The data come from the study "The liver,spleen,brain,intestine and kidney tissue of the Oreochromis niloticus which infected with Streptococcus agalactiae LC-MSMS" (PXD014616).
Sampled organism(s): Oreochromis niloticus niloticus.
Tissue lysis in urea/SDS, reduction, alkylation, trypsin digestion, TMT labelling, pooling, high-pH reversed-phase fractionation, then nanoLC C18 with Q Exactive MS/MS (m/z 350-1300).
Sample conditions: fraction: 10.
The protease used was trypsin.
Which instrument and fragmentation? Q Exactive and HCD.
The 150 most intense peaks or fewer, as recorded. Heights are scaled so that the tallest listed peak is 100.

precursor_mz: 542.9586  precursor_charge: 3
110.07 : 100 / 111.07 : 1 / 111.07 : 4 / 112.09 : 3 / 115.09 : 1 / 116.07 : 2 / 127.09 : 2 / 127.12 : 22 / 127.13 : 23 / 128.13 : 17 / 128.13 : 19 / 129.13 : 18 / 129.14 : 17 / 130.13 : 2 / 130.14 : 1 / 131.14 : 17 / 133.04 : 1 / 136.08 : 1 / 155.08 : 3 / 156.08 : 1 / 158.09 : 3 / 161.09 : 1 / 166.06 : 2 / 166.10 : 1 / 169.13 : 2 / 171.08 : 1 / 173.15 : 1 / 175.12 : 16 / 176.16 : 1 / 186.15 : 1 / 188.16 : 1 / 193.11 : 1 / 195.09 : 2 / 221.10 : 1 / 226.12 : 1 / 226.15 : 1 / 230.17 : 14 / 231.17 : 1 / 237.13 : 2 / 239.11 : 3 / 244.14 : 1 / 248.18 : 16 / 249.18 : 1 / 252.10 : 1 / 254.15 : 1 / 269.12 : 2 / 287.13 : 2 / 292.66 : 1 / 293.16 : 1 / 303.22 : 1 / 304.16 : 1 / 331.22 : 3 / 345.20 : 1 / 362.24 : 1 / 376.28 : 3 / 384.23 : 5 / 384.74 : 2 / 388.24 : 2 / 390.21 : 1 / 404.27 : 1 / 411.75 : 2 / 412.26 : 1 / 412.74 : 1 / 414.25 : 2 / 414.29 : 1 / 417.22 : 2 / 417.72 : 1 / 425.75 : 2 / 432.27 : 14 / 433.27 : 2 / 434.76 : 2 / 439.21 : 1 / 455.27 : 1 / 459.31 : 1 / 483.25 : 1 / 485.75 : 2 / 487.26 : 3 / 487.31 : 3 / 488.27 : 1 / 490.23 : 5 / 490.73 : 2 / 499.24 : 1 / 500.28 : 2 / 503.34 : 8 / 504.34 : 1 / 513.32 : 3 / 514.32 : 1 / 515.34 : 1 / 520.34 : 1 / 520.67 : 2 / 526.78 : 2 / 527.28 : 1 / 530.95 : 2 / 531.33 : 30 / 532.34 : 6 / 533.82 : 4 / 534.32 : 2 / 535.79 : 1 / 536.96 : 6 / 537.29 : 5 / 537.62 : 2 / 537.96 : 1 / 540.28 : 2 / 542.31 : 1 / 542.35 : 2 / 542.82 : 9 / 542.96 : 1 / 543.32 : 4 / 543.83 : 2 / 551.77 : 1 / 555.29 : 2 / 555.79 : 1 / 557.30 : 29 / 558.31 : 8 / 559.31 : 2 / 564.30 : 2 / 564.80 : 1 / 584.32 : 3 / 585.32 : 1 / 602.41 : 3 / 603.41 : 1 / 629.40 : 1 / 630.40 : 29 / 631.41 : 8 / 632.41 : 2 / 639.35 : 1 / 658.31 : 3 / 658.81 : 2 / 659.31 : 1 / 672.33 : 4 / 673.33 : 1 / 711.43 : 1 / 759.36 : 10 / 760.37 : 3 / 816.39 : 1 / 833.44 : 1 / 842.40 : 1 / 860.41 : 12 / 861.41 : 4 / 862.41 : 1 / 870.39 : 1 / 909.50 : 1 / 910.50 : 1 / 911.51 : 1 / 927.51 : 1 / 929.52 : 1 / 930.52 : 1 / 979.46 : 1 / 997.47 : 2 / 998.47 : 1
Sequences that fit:
1) [TMT6plex]-TTVVHTSDGPVER	99%
Elemental formula: C66[13C]4H116N19[15N]O24
Error: -2.2 ppm
Cleavages seen: 11 of 12
Matched peaks: immonium H 110.07; immonium H 13C 111.07; immonium R-NH3 112.09; internal-GP-CO 127.09; tag reporter 127.12; tag reporter 127.13; tag reporter 128.13; tag reporter 128.13; tag reporter 129.13; tag reporter 129.14; tag reporter 130.13; tag reporter 130.14; tag reporter 131.14; internal-GP 155.08; y(1)-NH3 158.09; y(1) 175.12; internal-HT-H2O 221.10; cleaved tag 230.17; cleaved tag 13C 231.17; internal-VH 237.13; internal-HT 239.11; internal-GPV 254.15; y(2)-NH3 287.13; a(1) 303.22; y(2) 304.16; b(1) 331.22; b(5)^2 384.23; b(5)^2 13C 384.74; a(2) 404.27; b(2)-H2O 414.25; b(6)-H2O^2 425.75; b(2) 432.27; b(2) 13C 433.27; b(6)^2 434.76; y(4)-NH3 483.25; y(9)-H2O^2 490.23; y(9)-H2O^2 13C 490.73; y(9)^2 499.24; y(4) 500.28; a(3) 503.34; a(3) 13C 504.34; b(3)-H2O 513.32; b(3)-H2O 13C 514.32; b(8)-H2O^2 526.78; b(8)-H2O^2 13C 527.28; b(3) 531.33; b(3) 13C 532.34; b(8)^2 535.79; precursor-H2O^3 536.96; precursor-H2O^3 13C 537.29; precursor-H2O^3 13C2 537.62; precursor-H2O^3 13C3 537.96; y(5)-NH3 540.28; precursor^3 542.96; b(9)-H2O^2 555.29; b(9)-H2O^2 13C 555.79; y(5) 557.30; y(5) 13C 558.31; y(5) 13C2 559.31; b(9)^2 564.30; b(9)^2 13C 564.80; a(4) 602.41; a(4) 13C 603.41; b(4) 630.40; b(4) 13C 631.41; b(4) 13C2 632.41; y(6) 672.33; y(6) 13C 673.33; y(7) 759.36; y(7) 13C 760.37; y(8)-H2O 842.40; y(8) 860.41; y(8) 13C 861.41; y(8) 13C2 862.41; y(9)-H2O 979.46; y(9) 997.47; y(9) 13C 998.47